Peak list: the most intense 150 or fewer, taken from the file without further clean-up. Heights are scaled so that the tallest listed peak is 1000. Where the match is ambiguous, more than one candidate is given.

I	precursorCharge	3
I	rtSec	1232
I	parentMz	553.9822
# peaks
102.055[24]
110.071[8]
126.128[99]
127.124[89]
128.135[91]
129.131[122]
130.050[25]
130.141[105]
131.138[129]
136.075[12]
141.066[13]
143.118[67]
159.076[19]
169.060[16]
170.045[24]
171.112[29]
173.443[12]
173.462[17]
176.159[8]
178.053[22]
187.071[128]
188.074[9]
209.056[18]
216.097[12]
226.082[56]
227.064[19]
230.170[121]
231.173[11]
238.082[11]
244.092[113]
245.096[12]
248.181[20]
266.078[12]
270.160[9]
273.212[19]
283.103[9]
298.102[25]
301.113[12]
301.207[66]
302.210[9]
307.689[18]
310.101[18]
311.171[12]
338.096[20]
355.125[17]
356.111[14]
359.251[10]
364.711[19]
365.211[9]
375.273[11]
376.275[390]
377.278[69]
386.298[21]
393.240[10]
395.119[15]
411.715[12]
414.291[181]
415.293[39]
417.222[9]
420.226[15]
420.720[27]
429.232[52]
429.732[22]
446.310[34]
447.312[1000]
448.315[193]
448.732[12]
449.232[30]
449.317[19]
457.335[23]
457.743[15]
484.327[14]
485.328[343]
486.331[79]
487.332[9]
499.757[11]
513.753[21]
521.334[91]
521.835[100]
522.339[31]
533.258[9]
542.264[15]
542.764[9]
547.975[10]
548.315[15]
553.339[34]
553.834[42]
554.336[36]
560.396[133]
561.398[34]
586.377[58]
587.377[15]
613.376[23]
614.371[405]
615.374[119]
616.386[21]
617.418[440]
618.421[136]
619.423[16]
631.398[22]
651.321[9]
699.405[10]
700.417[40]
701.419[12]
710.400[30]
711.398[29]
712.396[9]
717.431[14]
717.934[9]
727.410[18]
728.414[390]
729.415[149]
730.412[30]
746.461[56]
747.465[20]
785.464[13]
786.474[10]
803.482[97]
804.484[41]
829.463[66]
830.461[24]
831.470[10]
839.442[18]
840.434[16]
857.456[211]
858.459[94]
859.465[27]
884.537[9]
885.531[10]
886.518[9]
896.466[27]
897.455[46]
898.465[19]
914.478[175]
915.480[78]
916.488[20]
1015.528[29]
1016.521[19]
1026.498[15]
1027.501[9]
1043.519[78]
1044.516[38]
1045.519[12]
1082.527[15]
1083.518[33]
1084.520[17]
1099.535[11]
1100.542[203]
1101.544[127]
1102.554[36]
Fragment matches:
ion	m/z
immonium E	102.055
tag reporter	126.128
tag reporter	127.124
tag reporter	128.135
tag reporter	129.131
tag reporter	130.141
tag reporter	131.138
internal GI-CO	143.118
internal EG-CO	159.076
internal EG-H2O	169.060
internal GI	171.112
internal EG	187.071
internal EG M+1	188.074
internal EN-CO	216.097
internal EN-H2O	226.082
whole tag	230.170
whole tag M+1	231.173
internal EN	244.092
internal EN M+1	245.096
a1	273.212
internal NEG-H2O	283.103
internal NEG	301.113
b1	301.207
b1 M+1	302.210
y1-NH3	359.251
y1	376.275
y1 M+1	377.278
a2	386.298
y6-H2O 2+	393.240
b2	414.291
b2 M+1	415.293
y2	447.312
y2 M+1	448.315
y2 M+2	449.317
a3	457.335
b3	485.328
b3 M+1	486.331
b3 M+2	487.332
prec-H2O 3+	547.975
y3	560.396
y3 M+1	561.398
a4	586.377
a4 M+1	587.377
b4	614.371
b4 M+1	615.374
y4	617.418
y4 M+1	618.421
y4 M+2	619.423
a5	700.417
a5 M+1	701.419
b5-H2O	710.400
b5	728.414
b5 M+1	729.415
b5 M+2	730.412
y5	746.461
y5 M+1	747.465
y6-H2O	785.464
y6-H2O M+1	786.474
y6	803.482
y6 M+1	804.484
a6	829.463
a6 M+1	830.461
a6 M+2	831.470
b6-H2O	839.442
b6-NH3	840.434
b6	857.456
b6 M+1	858.459
b6 M+2	859.465
b7-H2O	896.466
b7-NH3	897.455
b7-NH3 M+1	898.465
b7	914.478
b7 M+1	915.480
b7 M+2	916.488
a8	1015.528
b8-NH3	1026.498
b8-NH3 M+1	1027.501
b8	1043.519
b8 M+1	1044.516
b8 M+2	1045.519
b9-H2O	1082.527
b9-NH3	1083.518
b9-NH3 M+1	1084.520
b9	1100.542
b9 M+1	1101.544
b9 M+2	1102.554
Call: [TMT6plex]-ALAENEGEGIAK[TMT6plex]
Confidence: 65%
Close rivals: [TMT6plex]-ALAENEGEGLAK[TMT6plex], 35%
I/L variants: identical fragment masses.

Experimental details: Sample: Arabidopsis thaliana. Conditions of this sample: material: seedling. The proteins underwent trypsin digestion. These are HCD spectra acquired on Q Exactive.